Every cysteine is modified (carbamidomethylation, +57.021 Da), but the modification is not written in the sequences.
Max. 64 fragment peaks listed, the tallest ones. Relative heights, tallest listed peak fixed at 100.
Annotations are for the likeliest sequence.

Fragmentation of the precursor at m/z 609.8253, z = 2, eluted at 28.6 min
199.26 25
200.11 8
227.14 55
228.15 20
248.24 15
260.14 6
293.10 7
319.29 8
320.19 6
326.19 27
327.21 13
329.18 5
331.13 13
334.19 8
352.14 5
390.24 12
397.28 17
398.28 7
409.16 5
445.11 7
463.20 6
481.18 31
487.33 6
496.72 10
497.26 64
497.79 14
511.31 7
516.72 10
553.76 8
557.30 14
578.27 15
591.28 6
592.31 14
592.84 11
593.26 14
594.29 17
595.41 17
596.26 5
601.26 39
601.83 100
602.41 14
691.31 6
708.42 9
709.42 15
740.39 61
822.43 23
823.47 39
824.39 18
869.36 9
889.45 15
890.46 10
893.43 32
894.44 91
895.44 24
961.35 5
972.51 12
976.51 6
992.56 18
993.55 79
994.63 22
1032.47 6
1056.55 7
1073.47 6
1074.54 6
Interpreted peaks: 248.24 is y2 | 319.29 is y3 | 390.24 is y4 | 594.29 is y6 | 708.42 is y7 | 822.43 is y8 | 893.43 is y9 | 992.56 is y10 | 496.72 is y10(2+) | 227.14 is b2 | 326.19 is b3 | 397.28 is b4 | 511.31 is b5 | 691.31 is y7-NH3 | 199.26 is a2 | 601.26 is parent-H2O(2+)
Best candidate: ILVANNGM[Oxidation]AATK [secure, 99%]
Modifications: oxidation on M8
Calculated monoisotopic mass: 1217.6438 Da
Share of listed intensity explained: 26%
Bonds covered: 8 of 11
Protein match: Acetyl-CoA carboxylase (AB1Y20_014521, A0AB34IBJ9)
Position in protein: 87-98
Neutral mass: 1217.636 Da

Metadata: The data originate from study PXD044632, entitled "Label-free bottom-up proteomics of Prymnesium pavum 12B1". In terms of species, the sample is from Prymnesium parvum. The sample: strain: 12B1; material: lyophilized cell pellet; extract: tryptic peptides (urea/SDS lysate). Proteins were subjected to digestion with trypsin. Precursors were fragmented using CID; instrument: Orbitrap Fusion. Fragment tolerance: 0.5 m/z.